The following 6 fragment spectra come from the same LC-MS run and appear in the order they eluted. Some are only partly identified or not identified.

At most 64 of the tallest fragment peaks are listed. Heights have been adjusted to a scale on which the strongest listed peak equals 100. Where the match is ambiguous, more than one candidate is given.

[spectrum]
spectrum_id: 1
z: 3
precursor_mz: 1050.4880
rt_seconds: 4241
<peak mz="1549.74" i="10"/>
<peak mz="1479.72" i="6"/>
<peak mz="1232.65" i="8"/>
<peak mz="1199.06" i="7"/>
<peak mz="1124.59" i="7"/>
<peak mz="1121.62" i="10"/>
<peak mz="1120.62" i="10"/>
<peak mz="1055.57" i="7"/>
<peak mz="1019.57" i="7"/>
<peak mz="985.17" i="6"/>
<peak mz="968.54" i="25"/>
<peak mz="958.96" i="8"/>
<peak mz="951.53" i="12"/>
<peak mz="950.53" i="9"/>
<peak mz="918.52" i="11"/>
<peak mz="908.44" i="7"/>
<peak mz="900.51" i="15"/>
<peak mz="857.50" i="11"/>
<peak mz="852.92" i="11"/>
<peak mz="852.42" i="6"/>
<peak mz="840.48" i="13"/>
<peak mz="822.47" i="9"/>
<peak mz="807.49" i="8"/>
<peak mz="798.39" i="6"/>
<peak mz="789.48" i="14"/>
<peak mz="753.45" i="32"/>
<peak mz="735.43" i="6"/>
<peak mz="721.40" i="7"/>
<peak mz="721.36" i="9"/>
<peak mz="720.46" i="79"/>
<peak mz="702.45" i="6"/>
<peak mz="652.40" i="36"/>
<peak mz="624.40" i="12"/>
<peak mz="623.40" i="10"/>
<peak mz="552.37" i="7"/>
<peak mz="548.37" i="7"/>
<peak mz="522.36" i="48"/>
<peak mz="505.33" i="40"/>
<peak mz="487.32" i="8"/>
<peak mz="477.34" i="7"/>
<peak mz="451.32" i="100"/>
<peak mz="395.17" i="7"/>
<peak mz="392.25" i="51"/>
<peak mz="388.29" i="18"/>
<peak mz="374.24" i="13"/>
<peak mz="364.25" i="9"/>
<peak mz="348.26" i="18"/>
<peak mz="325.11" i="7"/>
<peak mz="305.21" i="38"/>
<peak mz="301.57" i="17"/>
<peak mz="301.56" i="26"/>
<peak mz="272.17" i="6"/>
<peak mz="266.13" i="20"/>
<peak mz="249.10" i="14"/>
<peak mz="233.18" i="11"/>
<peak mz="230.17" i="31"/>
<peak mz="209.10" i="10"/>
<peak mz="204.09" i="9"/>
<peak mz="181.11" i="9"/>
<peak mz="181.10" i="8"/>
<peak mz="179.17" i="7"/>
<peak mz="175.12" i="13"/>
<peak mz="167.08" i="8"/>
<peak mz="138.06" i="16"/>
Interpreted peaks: 451.32 y(1) +K(+304.21); 522.36 y(2) +A; 623.40 y(3) +T; 720.46 y(4) +P; 392.25 b(1) +(+304.21)-S; 505.33 b(2) +L; 652.40 b(3) +F; 753.45 b(4) +T; 840.48 b(5) +S; 968.54 b(6) +Q; 1055.57 b(7) +S; 702.45 y(4)-H2O; 789.48 y(5)-H3PO4; 918.52 y(6)-H3PO4; 1019.57 y(7)-H3PO4; 1120.62 y(8)-H3PO4; 487.32 b(2)-H2O; 735.43 b(4)-H2O; 822.47 b(5)-H2O; 950.53 b(6)-H2O; 1124.59 b(8)-H3PO4; 852.92 b(14)-H3PO4^2; 364.25 a(1); 477.34 a(2); 624.40 a(3); 181.11 int(AH-CO); 209.10 int(AH); 266.13 int(HQ); 395.17 int(GEAH); 305.21 tag ion; 951.53 b(6)-H2O+i; 1121.62 y(8)-H3PO4+i
Possible identities: {"(+304.21)-SLFTSQSS(+79.97)GEGEAHQTTES(+79.97)PTAK(+304.21) via the M+1 peak": 0.75, "(+304.21)-SLFTSQSS(+79.97)GEGEAHQTT(+79.97)ESPTAK(+304.21) via the M+1 peak": 0.15}
The peaks do not settle the modification site.
From protein: Inactive tyrosine-protein kinase PEAK1 (Peak1, Q69Z38); Species: Mus musculus; Precursor neutral mass: 3148.442 Da (M+1 peak)

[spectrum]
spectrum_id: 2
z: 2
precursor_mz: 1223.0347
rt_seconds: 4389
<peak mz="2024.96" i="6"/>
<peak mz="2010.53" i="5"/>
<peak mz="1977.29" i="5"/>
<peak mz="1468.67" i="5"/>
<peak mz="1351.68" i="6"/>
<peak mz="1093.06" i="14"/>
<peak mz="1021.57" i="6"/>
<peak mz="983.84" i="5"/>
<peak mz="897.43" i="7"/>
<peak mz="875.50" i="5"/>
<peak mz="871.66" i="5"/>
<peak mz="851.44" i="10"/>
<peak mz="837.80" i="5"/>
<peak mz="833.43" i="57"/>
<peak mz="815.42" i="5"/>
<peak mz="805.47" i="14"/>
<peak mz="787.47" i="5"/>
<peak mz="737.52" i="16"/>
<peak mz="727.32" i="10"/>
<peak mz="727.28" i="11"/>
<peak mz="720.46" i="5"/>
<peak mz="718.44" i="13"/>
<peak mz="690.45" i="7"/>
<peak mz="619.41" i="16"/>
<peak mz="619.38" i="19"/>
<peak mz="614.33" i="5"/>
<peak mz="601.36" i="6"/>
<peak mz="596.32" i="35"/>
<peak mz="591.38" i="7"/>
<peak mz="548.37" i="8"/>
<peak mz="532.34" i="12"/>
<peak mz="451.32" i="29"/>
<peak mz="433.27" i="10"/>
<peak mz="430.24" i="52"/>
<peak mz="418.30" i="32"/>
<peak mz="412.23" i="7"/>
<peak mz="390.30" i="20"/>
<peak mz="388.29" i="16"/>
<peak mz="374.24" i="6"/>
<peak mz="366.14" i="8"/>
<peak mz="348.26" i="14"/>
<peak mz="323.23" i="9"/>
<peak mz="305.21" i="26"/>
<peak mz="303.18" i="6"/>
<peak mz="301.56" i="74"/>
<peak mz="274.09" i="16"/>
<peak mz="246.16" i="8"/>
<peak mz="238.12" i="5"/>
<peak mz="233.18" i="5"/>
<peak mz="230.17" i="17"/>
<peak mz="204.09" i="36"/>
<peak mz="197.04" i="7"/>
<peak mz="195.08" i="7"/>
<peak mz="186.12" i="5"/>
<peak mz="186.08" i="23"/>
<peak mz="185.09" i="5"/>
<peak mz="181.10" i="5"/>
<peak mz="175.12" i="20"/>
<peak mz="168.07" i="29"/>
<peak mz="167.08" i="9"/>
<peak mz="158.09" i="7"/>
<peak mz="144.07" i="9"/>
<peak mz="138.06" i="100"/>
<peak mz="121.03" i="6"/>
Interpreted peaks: 175.12 y(1) +R; 246.16 y(2) +A; 430.24 y(4) +PS; 418.30 b(1) +(+304.21)-I; 532.34 b(2) +N; 619.38 b(3) +S; 718.44 b(4) +V; 805.47 b(5) +S; 158.09 y(1)-NH3; 412.23 y(4)-H2O; 596.32 y(6)-H3PO4; 897.43 y(9)-H3PO4; 601.36 b(3)-H2O; 787.47 b(5)-H2O; 1351.68 b(10)-H3PO4; 390.30 a(1); 591.38 a(3); 690.45 a(4); 305.21 tag ion
Possible identities: {"(+304.21)-INSVSS(+79.97)QFSDGPM(+15.99)PS(+79.97)PSAR via the M+1 peak": 0.60, "(+304.21)-INSVSSQFS(+79.97)DGPM(+15.99)PS(+79.97)PSAR via the M+1 peak": 0.35}
The peaks do not settle the modification site.
From protein: Receptor-type tyrosine-protein phosphatase N2 (Ptprn2, P80560); Species: Mus musculus; Precursor neutral mass: 2444.055 Da (M+1 peak)

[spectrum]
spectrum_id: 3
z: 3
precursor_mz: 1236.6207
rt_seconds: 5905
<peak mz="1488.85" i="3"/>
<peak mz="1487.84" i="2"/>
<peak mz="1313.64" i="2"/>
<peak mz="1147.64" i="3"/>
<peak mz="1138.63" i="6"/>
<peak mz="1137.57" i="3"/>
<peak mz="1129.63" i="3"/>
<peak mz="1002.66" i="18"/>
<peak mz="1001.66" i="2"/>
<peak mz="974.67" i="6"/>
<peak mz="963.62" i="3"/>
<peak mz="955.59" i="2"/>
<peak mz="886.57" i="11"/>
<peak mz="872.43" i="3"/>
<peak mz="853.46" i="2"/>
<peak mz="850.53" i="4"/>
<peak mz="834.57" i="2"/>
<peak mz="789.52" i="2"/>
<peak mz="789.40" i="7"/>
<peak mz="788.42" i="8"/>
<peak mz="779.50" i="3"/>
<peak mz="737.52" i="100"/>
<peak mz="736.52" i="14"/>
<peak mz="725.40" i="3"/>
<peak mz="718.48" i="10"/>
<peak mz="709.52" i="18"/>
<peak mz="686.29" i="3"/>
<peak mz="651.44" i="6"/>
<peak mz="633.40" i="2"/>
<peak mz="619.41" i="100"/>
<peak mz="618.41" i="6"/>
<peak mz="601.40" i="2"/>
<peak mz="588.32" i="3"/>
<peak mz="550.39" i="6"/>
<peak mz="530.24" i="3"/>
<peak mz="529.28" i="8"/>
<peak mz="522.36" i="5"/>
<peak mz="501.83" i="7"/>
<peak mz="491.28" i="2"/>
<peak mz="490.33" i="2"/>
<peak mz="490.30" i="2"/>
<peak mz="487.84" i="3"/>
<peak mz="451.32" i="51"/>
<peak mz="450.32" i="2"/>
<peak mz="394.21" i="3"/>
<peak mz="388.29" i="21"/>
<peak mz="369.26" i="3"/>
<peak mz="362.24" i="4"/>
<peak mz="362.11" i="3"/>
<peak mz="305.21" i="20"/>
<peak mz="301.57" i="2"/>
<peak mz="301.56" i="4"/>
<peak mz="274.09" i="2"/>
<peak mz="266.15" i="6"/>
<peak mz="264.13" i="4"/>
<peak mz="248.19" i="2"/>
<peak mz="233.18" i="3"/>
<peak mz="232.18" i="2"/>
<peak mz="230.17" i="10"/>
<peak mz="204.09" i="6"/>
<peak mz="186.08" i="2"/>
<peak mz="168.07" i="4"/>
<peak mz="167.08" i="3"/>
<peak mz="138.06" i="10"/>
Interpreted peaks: 451.32 y(1) +K(+304.21); 522.36 y(2) +A; 619.41 y(3) +P; 718.48 y(4) +V; 789.52 y(5) +A; 886.57 y(6) +P; 737.52 b(1) +(+304.21)-K(+304.21); 369.26 b(1)^2; 834.57 b(2) +P; 1002.66 b(4) +PA; 501.83 b(4)^2; 601.40 y(3)-H2O; 955.59 y(7)-H3PO4; 633.40 b(7)-H3PO4^2; 709.52 a(1); 974.67 a(4); 266.15 int(PPA); 362.11 int(PPS(+79.97)); 686.29 int(PPS(+79.97)PVQ); 305.21 tag ion
Possible identities: {"(+304.21)-K(+304.21)PPAPPS(+79.97)PVQSQS(+79.97)PSTNWS(+79.97)PAVPAK(+304.21)": 0.40, "(+304.21)-K(+304.21)PPAPPS(+79.97)PVQSQSPS(+79.97)TNWS(+79.97)PAVPAK(+304.21)": 0.10, "(+304.21)-K(+304.21)PPAPPS(+79.97)PVQS(+79.97)QSPSTNWS(+79.97)PAVPAK(+304.21)": 0.10, "(+304.21)-K(+304.21)PPAPPS(+79.97)PVQSQSPST(+79.97)NWS(+79.97)PAVPAK(+304.21)": 0.10}
The peaks do not settle the modification site.
Precursor neutral mass: 3706.840 Da

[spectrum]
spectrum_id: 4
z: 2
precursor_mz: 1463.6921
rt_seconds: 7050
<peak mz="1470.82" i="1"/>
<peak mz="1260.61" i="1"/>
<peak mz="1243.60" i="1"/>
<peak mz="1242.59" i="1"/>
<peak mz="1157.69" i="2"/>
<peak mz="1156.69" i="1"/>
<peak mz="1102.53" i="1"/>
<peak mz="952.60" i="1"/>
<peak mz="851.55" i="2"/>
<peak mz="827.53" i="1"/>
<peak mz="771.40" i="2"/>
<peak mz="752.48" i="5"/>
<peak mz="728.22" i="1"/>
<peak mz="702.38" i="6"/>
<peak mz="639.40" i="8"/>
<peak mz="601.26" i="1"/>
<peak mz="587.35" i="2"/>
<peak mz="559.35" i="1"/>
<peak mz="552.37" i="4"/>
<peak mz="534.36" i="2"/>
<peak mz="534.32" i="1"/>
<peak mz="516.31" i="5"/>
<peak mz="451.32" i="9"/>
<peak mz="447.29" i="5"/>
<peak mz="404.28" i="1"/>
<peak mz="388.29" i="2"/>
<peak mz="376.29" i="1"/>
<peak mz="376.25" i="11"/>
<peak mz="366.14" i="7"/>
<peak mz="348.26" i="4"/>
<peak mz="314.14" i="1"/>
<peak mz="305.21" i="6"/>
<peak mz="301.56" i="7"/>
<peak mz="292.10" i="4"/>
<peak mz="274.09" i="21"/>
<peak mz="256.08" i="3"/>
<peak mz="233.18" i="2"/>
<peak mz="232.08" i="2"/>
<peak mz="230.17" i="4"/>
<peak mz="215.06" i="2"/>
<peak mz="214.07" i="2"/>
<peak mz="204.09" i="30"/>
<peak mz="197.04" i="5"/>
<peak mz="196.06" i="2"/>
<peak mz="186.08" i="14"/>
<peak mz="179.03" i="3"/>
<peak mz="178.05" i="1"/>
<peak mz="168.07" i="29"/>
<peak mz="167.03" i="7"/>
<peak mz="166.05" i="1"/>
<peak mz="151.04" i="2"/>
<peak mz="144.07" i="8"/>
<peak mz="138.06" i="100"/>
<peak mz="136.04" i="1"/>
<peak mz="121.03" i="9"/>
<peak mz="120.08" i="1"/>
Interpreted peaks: 451.32 y(1) +K(+304.21); 552.37 y(2) +T; 639.40 y(3) +S; 752.48 y(4) +L; 851.55 y(5) +V; 952.60 y(6) +T; 1156.69 y(8) +GF; 376.25 b(1) +(+304.21)-A; 447.29 b(2) +A; 534.36 y(2)-H2O; 516.31 b(3)-H3PO4; 587.35 b(4)-H3PO4; 702.38 b(5)-H3PO4; 348.26 a(1); 120.08 Imm-F; 305.21 tag ion; 1157.69 y(8)+i
Possible identities: {"(+304.21)-AAS(+79.97)ADSTTEGT(+79.97)PTDGFTVLSTK(+304.21) via the M+1 peak": 0.50, "(+304.21)-AAS(+79.97)ADSTTEGTPT(+79.97)DGFTVLSTK(+304.21) via the M+1 peak": 0.20, "(+304.21)-AAS(+79.97)ADS(+79.97)TTEGTPTDGFTVLSTK(+304.21) via the M+1 peak": 0.10, "(+304.21)-AAS(+79.97)ADSTT(+79.97)EGTPTDGFTVLSTK(+304.21) via the M+1 peak": 0.05}
The peaks do not settle the modification site.
Precursor neutral mass: 2925.370 Da (M+1 peak)

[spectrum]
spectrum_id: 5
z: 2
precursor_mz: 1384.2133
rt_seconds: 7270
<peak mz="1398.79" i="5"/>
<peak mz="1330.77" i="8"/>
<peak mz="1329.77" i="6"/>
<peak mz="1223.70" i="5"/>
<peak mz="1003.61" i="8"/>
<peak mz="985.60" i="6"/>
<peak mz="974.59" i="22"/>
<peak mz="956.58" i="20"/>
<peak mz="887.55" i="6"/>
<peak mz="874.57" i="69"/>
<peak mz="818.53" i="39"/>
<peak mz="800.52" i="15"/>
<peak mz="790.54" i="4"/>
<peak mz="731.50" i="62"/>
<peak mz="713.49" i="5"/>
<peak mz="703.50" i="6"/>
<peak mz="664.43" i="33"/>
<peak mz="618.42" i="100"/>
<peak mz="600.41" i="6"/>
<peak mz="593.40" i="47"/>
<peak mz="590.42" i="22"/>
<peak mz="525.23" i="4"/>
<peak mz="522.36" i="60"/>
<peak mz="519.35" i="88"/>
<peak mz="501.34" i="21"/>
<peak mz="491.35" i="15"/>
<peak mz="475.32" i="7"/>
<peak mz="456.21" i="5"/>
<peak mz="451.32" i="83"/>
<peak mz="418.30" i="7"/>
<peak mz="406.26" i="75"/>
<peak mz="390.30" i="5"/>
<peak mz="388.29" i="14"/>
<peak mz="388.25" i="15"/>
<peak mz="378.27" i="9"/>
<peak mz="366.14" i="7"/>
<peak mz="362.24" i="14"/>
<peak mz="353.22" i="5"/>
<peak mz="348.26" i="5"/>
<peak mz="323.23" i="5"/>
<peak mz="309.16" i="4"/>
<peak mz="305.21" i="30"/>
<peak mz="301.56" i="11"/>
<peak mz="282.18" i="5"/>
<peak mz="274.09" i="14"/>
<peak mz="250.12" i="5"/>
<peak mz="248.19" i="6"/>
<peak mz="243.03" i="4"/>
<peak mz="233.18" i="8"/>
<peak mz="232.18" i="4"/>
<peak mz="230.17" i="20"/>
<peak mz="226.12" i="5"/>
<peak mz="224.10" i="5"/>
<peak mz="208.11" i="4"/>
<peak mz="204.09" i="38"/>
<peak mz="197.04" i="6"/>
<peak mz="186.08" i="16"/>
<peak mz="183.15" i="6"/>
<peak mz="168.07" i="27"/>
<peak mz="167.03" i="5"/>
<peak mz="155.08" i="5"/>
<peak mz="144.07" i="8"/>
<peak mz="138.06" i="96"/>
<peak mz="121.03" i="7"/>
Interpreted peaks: 451.32 y(1) +K(+304.21); 522.36 y(2) +A; 593.40 y(3) +A; 664.43 y(4) +A; 874.57 y(6) +PL; 1003.61 y(7) +E; 1329.77 y(10) +PTQ; 406.26 b(1) +(+304.21)-T; 519.35 b(2) +L; 618.42 b(3) +V; 731.50 b(4) +L; 818.53 b(5) +S; 985.60 y(7)-H2O; 1398.79 y(11)-H3PO4; 501.34 b(2)-H2O; 600.41 b(3)-H2O; 713.49 b(4)-H2O; 800.52 b(5)-H2O; 887.55 b(6)-H2O; 974.59 b(7)-H3PO4; 378.27 a(1); 491.35 a(2); 590.42 a(3); 703.50 a(4); 790.54 a(5); 282.18 int(PLA); 353.22 int(PLAA); 456.21 int(PTQE); 305.21 tag ion; 1330.77 y(10)+i
Possible identities: {"(+304.21)-TLVLSSS(+79.97)PTS(+79.97)PTQEPLAAAK(+304.21) via the M+1 peak": 0.65, "(+304.21)-TLVLSS(+79.97)SPTS(+79.97)PTQEPLAAAK(+304.21) via the M+1 peak": 0.25}
The peaks do not settle the modification site.
From protein: Rab-3A-interacting protein (Rab3ip, Q68EF0); Species: Mus musculus; Precursor neutral mass: 2766.412 Da (M+1 peak)

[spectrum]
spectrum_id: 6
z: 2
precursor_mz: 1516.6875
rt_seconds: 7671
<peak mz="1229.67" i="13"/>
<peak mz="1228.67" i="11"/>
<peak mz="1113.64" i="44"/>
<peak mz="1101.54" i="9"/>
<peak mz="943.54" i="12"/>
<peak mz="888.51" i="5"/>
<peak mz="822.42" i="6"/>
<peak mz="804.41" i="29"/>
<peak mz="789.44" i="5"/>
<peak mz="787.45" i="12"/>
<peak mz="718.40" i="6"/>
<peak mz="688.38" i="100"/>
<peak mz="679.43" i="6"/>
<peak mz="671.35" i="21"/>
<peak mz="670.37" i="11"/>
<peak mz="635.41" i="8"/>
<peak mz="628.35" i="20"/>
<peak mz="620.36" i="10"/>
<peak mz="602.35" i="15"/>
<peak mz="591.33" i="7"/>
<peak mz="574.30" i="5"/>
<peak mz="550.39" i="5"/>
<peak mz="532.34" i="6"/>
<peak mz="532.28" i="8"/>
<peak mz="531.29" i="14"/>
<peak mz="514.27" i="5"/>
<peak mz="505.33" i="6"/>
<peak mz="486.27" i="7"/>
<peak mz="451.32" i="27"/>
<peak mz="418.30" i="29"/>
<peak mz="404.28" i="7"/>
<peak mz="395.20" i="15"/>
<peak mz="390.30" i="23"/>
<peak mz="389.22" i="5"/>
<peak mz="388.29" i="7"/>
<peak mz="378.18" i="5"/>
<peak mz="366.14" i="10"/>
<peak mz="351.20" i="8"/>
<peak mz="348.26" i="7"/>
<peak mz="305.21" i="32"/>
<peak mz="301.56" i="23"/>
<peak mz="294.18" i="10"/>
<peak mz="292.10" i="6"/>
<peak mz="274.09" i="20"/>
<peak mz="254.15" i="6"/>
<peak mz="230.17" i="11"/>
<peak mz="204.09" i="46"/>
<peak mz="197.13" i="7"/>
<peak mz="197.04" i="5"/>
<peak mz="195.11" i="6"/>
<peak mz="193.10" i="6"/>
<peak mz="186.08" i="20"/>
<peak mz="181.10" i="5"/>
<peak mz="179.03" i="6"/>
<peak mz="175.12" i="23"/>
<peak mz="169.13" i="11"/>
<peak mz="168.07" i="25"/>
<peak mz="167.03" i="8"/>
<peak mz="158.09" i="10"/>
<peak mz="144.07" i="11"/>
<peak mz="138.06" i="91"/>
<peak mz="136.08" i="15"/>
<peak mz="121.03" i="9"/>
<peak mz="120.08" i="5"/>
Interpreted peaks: 175.12 y(1) +R; 395.20 y(3) +GY; 591.33 y(5) +PV; 688.38 y(6) +P; 787.45 y(7) +V; 943.54 y(9) +GV; 1113.64 y(11) +GI; 1228.67 y(12) +D; 418.30 b(1) +(+304.21)-I; 505.33 b(2) +S; 620.36 b(3) +D; 822.42 b(5) +SD; 158.09 y(1)-NH3; 378.18 y(3)-NH3; 574.30 y(5)-NH3; 671.35 y(6)-NH3; 602.35 b(3)-H2O; 804.41 b(5)-H2O; 390.30 a(1); 169.13 int(VP-CO); 195.11 int(PP); 197.13 int(VP); 254.15 int(PVG); 294.18 int(VPP); 351.20 int(PPVG); 514.27 int(PPVGY); 136.08 Imm-Y; 305.21 tag ion; 1229.67 y(12)+i
Possible identities: {"(+304.21)-ISDSDIS(+79.97)DY(+79.97)EVDDGIGVVPPVGYR via the M+1 peak": 0.65, "(+304.21)-ISDS(+79.97)DISDY(+79.97)EVDDGIGVVPPVGYR via the M+1 peak": 0.20, "(+304.21)-ISDS(+79.97)DIS(+79.97)DYEVDDGIGVVPPVGYR via the M+1 peak": 0.10}
The peaks do not settle the modification site.
From protein: Regulating synaptic membrane exocytosis protein 1 (Rims1, Q99NE5); Species: Mus musculus; Precursor neutral mass: 3031.360 Da (M+1 peak)

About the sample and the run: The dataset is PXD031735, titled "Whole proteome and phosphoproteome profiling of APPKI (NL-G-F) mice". The biological material was derived from Mus musculus. Brain proteome and phosphoproteome of APP knock-in (NL-G-F) mice were profiled with TMT labelling and compared with wild type controls to understand molecular changes in amyloid pathology. Proteolytic enzyme: trypsin. MS/MS on Q Exactive HF, fragmentation by HCD.